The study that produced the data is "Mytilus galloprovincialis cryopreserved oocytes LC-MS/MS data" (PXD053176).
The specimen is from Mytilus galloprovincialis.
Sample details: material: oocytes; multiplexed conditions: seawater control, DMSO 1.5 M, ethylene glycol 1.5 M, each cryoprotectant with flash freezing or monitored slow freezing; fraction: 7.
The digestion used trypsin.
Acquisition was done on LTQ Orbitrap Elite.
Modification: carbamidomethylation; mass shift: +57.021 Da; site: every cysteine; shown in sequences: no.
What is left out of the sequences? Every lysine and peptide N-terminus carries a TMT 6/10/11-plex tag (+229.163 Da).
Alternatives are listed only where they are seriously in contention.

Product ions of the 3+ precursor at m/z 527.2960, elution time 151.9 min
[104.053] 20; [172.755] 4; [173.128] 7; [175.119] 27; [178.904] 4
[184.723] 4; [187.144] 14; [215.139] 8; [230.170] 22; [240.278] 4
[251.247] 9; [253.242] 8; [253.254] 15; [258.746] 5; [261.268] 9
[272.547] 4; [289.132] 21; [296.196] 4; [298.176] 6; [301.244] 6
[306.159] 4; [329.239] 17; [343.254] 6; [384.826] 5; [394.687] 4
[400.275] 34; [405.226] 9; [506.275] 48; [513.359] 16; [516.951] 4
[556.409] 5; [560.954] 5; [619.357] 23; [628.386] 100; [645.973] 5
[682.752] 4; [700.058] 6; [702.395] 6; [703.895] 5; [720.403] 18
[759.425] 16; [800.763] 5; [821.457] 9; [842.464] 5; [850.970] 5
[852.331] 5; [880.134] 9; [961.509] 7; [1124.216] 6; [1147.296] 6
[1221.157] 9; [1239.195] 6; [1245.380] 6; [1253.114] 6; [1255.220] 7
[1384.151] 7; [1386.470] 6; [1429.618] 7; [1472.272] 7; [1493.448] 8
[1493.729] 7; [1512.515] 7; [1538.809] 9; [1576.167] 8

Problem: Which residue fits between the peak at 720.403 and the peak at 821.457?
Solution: The peaks are 101.054 apart, matching threonine (T) with residue mass 101.048.

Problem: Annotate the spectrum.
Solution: y1 at 175.119 | y2 at 306.159 | y3 at 405.226 | y4 at 506.275 | y5 at 619.357 | y6 at 720.403 | y7 at 821.457 | b1 at 329.239 | b2 at 400.275 | b3 at 513.359 | b4 at 628.386 | b5 at 759.425 | b7 at 961.509 | y2-17 at 289.132 | y6-18 at 702.395 | b6-18 at 842.464 | a1 at 301.244 | int TL-28 at 187.144 | int TL at 215.139 | M immonium at 104.053 | intact tag at 230.170

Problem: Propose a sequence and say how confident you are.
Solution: VALDMTTLTVMR [0.99]

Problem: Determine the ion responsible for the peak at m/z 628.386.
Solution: m/z 628.386 is identified as b4, representing the first 4 residues (VALD), charge 1+.

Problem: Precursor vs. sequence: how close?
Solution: Calculated m/z: 527.2965; error: -0.9 ppm.